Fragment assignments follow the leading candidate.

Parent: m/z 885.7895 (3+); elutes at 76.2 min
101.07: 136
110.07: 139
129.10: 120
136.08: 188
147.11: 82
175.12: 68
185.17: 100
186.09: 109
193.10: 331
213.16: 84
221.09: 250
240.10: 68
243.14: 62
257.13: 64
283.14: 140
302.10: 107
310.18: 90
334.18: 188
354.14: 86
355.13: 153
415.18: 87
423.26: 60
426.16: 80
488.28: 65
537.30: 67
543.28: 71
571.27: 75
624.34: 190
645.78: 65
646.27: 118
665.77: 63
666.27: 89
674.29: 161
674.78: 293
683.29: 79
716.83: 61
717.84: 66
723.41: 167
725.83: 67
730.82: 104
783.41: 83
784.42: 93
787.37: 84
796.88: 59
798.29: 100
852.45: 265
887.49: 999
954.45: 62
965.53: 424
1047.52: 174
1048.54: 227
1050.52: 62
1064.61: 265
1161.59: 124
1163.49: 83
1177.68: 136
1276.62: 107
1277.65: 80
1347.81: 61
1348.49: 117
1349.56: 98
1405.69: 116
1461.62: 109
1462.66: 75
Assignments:
147.11	y1 +K
310.18	y2 +Y
423.26	y3 +L
537.30	y4 +N
624.34	y5 +S
723.41	y6 +V
852.45	y7 +E
965.53	y8 +I
1064.61	y9 +V
1177.68	y10 +L
1347.81	y12 +GL
186.09	b2 +QG
257.13	b3 +A
683.29	b13(2+)
129.10	y1-H2O
240.10	b3-NH3
354.14	b4-H2O
355.13	b4-NH3
426.16	b5-NH3
798.29	b8-H2O
645.78	b12-H2O(2+)
646.27	b12-NH3(2+)
674.29	b13-H2O(2+)
674.78	b13-NH3(2+)
1461.62	b14-NH3
730.82	b14-H2O(2+)
787.37	b15-H2O(2+)
101.07	a1
185.17	internal LV-CO
213.16	internal LV
243.14	internal IE
302.10	internal DAD
110.07	immonium H
136.08	immonium Y
First choice: QGADADEEHLNQGLLVIEVSNLYK, 0.90
Chemical formula: C115H183N31O41 | Precursor mass error: +10.5 ppm | Explained intensity: 51% | Bond coverage: 14 of 23 | Organism: Saccharomyces cerevisiae | Observed mass: 2654.347 Da | Order not shown by the fragments: Q1-G2, D4-Q12

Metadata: Species sampled: Saccharomyces cerevisiae. Sample conditions: material: mitochondria; genotype: fmp40 deletion; method: Orbitrap Exploris 480, DDA positive mode. Proteins were subjected to digestion with trypsin. The data were collected using HCD fragmentation.